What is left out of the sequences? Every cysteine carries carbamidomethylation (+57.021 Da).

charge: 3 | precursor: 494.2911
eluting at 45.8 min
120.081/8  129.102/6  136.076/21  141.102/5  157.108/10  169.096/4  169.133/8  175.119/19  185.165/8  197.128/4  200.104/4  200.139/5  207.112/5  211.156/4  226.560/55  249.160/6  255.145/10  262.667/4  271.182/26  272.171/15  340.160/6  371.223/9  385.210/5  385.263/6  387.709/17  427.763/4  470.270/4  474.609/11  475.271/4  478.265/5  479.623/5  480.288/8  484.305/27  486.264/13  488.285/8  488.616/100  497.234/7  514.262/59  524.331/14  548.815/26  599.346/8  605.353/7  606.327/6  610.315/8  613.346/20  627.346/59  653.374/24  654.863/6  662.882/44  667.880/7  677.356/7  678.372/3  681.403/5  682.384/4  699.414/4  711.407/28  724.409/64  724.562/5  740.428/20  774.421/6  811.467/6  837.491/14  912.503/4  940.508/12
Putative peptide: RVEEIIAERLPR
Certainty: 0.99
Mods: none
Chemical formula: C64H113N21O19
Intensity explained: 66%
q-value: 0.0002
Species: Fervidobacterium changbaicum
Order not shown by the fragments: R9-L10
Annotated peaks:
p-NH3+++	488.616
y6-NH3	724.409
b5	627.346
b4	514.262
y11++	662.882
y8++	484.305
y4++	271.182
y5-NH3	653.374
b6	740.428
y10++	613.346
y1	175.119
y2	272.171
y7-NH3	837.491
y4-NH3	524.331
a4	486.264
b8	940.508
y1-H2O	157.108
y2-NH3	255.145
y6++	371.223
b5-NH3	610.315
p-H2O+++	488.285
b2-NH3++	120.081
b10++	605.353
b4-NH3	497.234
b7	811.467
internal IAER	470.270
y7++	427.763
y4-NH3++	262.667

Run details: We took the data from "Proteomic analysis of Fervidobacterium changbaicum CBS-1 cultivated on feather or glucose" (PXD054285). Organism: Fervidobacterium changbaicum. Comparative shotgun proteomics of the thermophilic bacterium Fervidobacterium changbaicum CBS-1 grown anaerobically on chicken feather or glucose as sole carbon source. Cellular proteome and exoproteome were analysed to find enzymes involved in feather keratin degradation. Protease used: trypsin. Measurements were performed with Orbitrap Exploris 480 as the instrument.